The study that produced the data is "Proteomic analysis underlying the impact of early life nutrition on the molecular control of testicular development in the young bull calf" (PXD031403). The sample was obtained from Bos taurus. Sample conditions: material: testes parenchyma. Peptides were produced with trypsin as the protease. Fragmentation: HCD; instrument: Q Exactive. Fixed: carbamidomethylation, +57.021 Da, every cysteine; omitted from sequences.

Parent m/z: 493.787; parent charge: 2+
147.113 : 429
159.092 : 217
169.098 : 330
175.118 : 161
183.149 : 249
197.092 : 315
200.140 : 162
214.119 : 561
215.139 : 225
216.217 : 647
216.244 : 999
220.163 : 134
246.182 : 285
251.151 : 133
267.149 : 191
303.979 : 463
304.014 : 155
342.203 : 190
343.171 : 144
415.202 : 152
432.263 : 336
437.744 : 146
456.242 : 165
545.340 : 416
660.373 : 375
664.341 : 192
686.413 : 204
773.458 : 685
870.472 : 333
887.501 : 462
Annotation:
- y1, 147.113
- y2, 246.182
- y3, 432.263
- y4, 545.340
- y5, 660.373
- y6, 773.458
- y7, 887.501
- b2, 214.119
- y7-NH3, 870.472
- b2-NH3, 197.092
- internal-LDL, 342.203
- internal-DLW, 415.202
- immonium W, 159.092
Candidates:
#1 VNLDLWVK	0.99
Modifications: none; Chemical formula: C47H75N11O12; Theoretical neutral mass: 985.5597 Da; Taxon: Bos taurus; Neutral mass: 985.559 Da